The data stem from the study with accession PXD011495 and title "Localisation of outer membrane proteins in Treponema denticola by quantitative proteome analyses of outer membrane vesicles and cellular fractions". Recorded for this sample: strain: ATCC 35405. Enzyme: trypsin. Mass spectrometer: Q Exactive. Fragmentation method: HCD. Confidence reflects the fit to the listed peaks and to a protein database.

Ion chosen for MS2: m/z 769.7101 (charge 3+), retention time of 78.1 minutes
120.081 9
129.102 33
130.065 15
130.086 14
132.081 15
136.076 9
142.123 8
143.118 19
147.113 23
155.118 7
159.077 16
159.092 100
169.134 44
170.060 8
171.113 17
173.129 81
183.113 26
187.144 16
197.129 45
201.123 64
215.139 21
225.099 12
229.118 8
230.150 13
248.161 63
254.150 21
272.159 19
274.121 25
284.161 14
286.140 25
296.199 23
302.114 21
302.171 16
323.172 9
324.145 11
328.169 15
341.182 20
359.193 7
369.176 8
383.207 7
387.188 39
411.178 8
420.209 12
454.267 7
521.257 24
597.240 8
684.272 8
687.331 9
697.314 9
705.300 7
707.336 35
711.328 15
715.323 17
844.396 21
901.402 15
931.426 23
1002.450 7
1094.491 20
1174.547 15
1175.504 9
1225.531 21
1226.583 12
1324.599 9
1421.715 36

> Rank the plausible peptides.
{"ISLTGLDWPVMYSHWTGDTK": "high"}

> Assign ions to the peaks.
y1: 147.113
y2: 248.161
y4: 420.209
y5: 521.257
y6: 707.336
y7: 844.396
y8: 931.426
y9: 1094.491
y10: 1225.531
y11: 1324.599
y12 2+: 711.328
b2: 201.123
y1-H2O: 129.102
y1-NH3: 130.086
y2-H2O: 230.150
b2-H2O: 183.113
b3-H2O: 296.199
b5-H2O: 454.267
a2: 173.129
internal GL-CO: 143.118
internal TG: 159.077
internal PV-CO: 169.134
internal GL: 171.113
internal LT-CO: 187.144
internal PV: 197.129
internal LT: 215.139
internal SH: 225.099
internal LD: 229.118
internal LTG-H2O: 254.150
internal LTG: 272.159
internal DW-CO: 274.121
internal SLT-H2O: 284.161
internal GLD: 286.140
internal DW: 302.114
internal SLT: 302.171
internal HW: 324.145
internal PVM: 328.169
internal SLTG: 359.193
internal WPV: 383.207
internal TGLD: 387.188
internal SHW: 411.178
internal PVMYSH: 715.323
imm. Y: 136.076
imm. W: 159.092